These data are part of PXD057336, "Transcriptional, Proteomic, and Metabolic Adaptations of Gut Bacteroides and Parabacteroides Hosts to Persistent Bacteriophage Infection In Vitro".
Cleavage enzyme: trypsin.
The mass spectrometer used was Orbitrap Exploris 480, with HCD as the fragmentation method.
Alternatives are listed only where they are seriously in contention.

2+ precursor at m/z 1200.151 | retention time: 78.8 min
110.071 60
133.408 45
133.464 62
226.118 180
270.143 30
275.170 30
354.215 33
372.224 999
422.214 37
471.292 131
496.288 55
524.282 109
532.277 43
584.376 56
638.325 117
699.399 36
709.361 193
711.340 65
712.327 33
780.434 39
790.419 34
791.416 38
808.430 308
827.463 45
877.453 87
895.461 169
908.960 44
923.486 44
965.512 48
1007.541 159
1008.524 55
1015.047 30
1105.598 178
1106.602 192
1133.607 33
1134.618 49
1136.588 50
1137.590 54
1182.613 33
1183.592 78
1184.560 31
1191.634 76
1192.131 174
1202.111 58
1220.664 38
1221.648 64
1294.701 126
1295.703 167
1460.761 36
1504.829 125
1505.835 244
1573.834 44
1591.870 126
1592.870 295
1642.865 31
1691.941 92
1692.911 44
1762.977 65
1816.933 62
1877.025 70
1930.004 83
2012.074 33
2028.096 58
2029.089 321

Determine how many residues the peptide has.
The peptide has 22 residues.

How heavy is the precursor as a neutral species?
Result 2398.287 Da; calc: (m/z − 1.00728) × 2.

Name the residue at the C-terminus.
Lysine, K.

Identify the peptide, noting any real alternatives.
* VSTVHNAVSPLPQEIQDIVPQK: very high

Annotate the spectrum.
275.170 (y2), 372.224 (y3), 471.292 (y4), 584.376 (y5), 699.399 (y6), 827.463 (y7), 1294.701 (y11), 1504.829 (y13), 1591.870 (y14), 524.282 (b5), 638.325 (b6), 709.361 (b7), 808.430 (b8), 895.461 (b9), 1105.598 (b11), 354.215 (y3-H2O), 270.143 (b3-H2O), 790.419 (b8-H2O), 877.453 (b9-H2O), 496.288 (a5), 780.434 (a8), 1191.634 (p-NH3^2), 226.118 (int. PQ), 422.214 (int. VHNA), 110.071 (immonium H), 1106.602 (b11 iso1), 1192.131 (p-NH3^2 iso1), 1295.703 (y11 iso1)

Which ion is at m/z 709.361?
The peak at m/z 709.361 comes from b7, that is, the first 7 residues (VSTVHNA), charge 1+.

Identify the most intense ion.
m/z 372.224 represents y3, namely the last 3 residues (PQK), charge 1+.

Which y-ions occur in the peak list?
y2, y3, y4, y5, y6, y7, y11, y13 and y14.

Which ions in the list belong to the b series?
b5, b6, b7, b8, b9 and b11.